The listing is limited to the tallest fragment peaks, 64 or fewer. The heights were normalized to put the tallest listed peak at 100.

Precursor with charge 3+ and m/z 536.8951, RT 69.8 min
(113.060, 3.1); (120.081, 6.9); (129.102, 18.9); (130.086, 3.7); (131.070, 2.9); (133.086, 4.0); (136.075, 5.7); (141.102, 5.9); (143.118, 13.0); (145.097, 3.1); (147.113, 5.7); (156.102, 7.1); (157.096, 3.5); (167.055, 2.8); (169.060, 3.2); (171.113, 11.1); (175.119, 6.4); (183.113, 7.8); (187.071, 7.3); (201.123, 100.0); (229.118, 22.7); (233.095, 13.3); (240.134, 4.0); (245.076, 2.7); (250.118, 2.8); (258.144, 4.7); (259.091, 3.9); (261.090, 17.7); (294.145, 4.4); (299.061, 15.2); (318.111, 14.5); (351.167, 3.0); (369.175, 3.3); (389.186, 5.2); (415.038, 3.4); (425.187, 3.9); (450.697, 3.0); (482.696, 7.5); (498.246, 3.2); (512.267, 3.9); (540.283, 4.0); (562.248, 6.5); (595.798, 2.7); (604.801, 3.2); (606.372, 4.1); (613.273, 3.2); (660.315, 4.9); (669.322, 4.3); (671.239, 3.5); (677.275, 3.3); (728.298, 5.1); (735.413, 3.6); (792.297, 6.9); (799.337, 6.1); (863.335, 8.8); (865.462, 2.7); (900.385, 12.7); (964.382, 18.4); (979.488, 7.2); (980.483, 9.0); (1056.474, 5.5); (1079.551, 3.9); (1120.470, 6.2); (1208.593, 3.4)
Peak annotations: 129.10 [y1-H2O], 130.09 [y1-NH3], 147.11 [y1], 201.12 [a2], 229.12 [b2], 240.13 [internal-GVT-H2O], 258.14 [internal-GVT], 294.15 [y2], 318.11 [internal-MEG], 425.19 [y3], 450.70 [y8-CH4SO++], 482.70 [y8++], 498.25 [y4-CH4SO], 562.25 [y4], 613.27 [y5-CH4SO], 677.28 [y5], 728.30 [y6-CH4SO], 792.30 [y6], 799.34 [y7-CH4SO], 863.34 [y7], 900.39 [y8-CH4SO], 964.38 [y8], 1056.47 [y10-CH4SO], 1120.47 [y10]
Ranking: {"DIMEGVTADDHMM[Oxidation]K": "good", "DIMEGVTADDHM[Oxidation]MK": "speculative"}
These differ only in where the modification sits.
Calculated mass: 1607.6630 Da; Bond coverage: 10 of 13; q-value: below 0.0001; Order not shown by the fragments: D1-I2, M3-E4, G5-V6

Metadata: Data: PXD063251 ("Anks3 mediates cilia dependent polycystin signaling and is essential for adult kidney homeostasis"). Sampled organism(s): Mus musculus. Recorded for this sample: strain: Pkd1 flox/flox; Pax8rtTA; TetOCre; material: primary kidney cell culture; extract: anti-Anks3 immunoprecipitate, 75 kDa gel band. The protease used was trypsin. What were the spectra measured on? Q Exactive Plus.